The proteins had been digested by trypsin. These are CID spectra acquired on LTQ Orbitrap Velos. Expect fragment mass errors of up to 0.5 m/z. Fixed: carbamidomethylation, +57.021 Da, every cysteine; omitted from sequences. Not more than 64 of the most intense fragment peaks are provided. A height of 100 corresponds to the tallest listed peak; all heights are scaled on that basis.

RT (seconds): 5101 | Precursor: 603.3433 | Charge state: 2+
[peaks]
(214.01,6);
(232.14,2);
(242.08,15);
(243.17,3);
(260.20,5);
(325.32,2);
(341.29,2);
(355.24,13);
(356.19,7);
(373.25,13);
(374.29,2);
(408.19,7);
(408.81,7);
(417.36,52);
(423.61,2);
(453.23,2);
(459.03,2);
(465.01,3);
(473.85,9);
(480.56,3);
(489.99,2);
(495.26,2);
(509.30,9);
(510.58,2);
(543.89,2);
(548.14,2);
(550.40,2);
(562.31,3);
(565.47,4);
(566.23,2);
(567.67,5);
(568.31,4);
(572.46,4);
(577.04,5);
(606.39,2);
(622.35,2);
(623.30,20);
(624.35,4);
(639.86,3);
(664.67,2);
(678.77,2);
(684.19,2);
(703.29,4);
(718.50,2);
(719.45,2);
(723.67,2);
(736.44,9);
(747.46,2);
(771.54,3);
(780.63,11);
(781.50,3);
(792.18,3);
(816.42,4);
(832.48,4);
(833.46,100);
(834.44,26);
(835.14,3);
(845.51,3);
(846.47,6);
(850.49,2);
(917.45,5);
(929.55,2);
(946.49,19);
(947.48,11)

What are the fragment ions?
a2 = 232.14 | b2-H2O = 242.08 | b2 = 260.20 | b3-H2O = 355.24 | b3 = 373.25 | b3 M+1 = 374.29 | y7^2+ = 417.36 | b4-NH3 = 453.23 | y8^2+ = 473.85 | y4 = 509.30 | y5-NH3 = 606.39 | y5 = 623.30 | y5 M+1 = 624.35 | y6-H2O = 718.50 | y6-NH3 = 719.45 | y6 = 736.44 | y7-NH3 = 816.42 | y7 = 833.46 | y7 M+1 = 834.44 | y8-NH3 = 929.55 | y8 = 946.49 | y8 M+1 = 947.48

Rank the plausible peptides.
1. QMLPLNTNIR[+6.0201]: 99%